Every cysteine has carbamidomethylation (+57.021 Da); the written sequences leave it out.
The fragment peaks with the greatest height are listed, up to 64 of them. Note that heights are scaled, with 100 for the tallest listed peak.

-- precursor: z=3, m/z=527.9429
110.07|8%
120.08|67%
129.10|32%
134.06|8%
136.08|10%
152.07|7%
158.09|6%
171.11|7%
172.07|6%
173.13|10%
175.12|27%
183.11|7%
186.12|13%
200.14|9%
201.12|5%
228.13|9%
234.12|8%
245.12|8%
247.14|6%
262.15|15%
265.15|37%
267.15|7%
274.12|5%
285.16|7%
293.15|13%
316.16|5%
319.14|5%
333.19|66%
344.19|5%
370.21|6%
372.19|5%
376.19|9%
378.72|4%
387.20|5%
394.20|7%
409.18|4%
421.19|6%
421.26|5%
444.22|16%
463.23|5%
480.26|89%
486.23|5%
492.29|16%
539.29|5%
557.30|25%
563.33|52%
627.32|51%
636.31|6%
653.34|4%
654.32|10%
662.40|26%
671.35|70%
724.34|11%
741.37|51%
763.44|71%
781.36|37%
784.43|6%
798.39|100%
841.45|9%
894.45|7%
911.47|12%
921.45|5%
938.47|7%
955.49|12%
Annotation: y7 (798.39), y4 (480.26), b8 (671.35), immonium F (120.08), y3 (333.19), y6 (741.37), y5 (627.32), y7-NH3 (781.36), y1 (175.12), b7 (557.30), b6 (444.22), y2 (262.15), b2 (186.12), y8 (911.47), b11 (955.49), y6-NH3 (724.34), b8-NH3 (654.32), int(LN-CO) (200.14), int(LN) (228.13), b10 (841.45), y2-NH3 (245.12), int(GLN) (285.16), y8-NH3 (894.45), int(GL) (171.11), b11-NH3 (938.47), int(GN) (172.07), b9 (784.43), y1-NH3 (158.09), int(GNF) (319.14), b5 (387.20), y3-NH3 (316.16), y4-NH3 (463.23), b7-H2O (539.29), b8-H2O (653.34), int(NFF) (409.18)
Sequence: GKGSGGLNLGNFFASR (0.99)
Formula: C69H108N22O21
Precursor mass error: +0.6 ppm
Cleavages seen: 12 of 15
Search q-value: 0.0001
Protein: Peptidyl-glycine alpha-amidating monooxygenase (PAM, P19021)
Taxon: Homo sapiens
Neutral mass: 1580.807 Da
Order not shown by the fragments: G1-K2, G3-G5

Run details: Source species: Homo sapiens. Sample conditions: material: right atrium biopsy; clinical group: mitral valve regurgitation; fraction: 6. The digestion used trypsin. The instrument in this experiment was Q Exactive; ions were fragmented by HCD.